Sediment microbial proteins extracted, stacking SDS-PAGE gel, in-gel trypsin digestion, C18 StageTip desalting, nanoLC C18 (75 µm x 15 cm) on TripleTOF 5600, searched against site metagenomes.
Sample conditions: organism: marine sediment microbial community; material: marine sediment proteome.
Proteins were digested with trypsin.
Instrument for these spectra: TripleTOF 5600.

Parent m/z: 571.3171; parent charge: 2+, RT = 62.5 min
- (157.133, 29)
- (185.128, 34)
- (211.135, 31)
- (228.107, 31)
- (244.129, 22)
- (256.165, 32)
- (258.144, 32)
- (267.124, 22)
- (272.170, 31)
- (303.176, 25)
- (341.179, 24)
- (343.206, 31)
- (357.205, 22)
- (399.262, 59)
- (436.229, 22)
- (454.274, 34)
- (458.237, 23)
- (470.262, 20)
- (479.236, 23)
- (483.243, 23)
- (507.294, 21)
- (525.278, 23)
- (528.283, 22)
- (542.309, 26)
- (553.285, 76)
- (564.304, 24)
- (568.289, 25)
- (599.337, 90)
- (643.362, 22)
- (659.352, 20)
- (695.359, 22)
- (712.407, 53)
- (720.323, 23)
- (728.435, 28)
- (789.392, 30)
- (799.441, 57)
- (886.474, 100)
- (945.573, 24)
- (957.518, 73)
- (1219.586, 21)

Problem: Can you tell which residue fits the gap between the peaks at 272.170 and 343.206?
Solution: The gap equals 71.036 and corresponds to alanine (A), which has a residue mass of 71.037.

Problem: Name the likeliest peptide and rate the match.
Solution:
  ALASSLGQAAPR (very high, 99%)

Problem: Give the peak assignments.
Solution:
- a2, 157.133
- b2, 185.128
- b3, 256.165
- internal SLG, 258.144
- y2, 272.170
- y3, 343.206
- y10-H2O^2, 470.262
- y5-NH3, 525.278
- y5, 542.309
- y6, 599.337
- y7, 712.407
- b9, 799.441
- y9, 886.474
- y10, 957.518

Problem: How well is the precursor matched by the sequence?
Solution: Theoretical m/z = 571.3198, thus error = -4.8 ppm.

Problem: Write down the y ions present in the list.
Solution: y2, y3, y5, y6, y7, y9 and y10.